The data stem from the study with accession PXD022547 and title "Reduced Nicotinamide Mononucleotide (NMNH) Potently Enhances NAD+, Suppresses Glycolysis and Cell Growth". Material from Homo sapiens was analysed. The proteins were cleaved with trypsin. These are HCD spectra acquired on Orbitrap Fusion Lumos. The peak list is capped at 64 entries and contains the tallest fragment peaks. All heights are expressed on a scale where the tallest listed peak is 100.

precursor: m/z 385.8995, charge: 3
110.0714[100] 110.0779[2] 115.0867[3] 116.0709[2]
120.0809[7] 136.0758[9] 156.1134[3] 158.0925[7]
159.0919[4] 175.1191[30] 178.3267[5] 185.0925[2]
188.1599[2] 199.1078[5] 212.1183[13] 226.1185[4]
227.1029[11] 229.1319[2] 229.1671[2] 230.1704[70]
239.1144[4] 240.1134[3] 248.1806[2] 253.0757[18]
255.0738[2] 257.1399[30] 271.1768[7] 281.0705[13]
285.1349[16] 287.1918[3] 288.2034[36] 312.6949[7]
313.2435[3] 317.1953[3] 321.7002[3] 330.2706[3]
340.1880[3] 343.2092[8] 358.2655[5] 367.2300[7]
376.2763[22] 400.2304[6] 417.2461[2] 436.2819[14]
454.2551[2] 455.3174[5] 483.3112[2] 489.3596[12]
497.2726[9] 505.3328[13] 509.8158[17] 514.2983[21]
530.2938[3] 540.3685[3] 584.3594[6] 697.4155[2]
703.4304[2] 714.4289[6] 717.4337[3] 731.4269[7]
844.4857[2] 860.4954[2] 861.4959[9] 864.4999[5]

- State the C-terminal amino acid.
  Arginine (R)

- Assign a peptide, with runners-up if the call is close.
  - HFK(tmt)PEIR (confidence 0.99)

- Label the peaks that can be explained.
  immonium H 110.07; intact tag 230.17; y2 288.20; a2 257.14; y1 175.12; y4 514.30; y6^2 509.82; b2 285.13; y5^2 436.28; int(FK(tmt)) 505.33; int(PE) 227.10; y4-NH3 497.27; y1-NH3 158.09; immonium F 120.08; int(FK(tmt)PE) 731.43; y2-NH3 271.18; b3-H2O^2 312.69; int(K(tmt)PE) 584.36; int(K(tmt)P) 455.32; int(PE-CO) 199.11; b3^2 321.70; int(PEI) 340.19; y3 417.25

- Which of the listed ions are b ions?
  b2 and b3.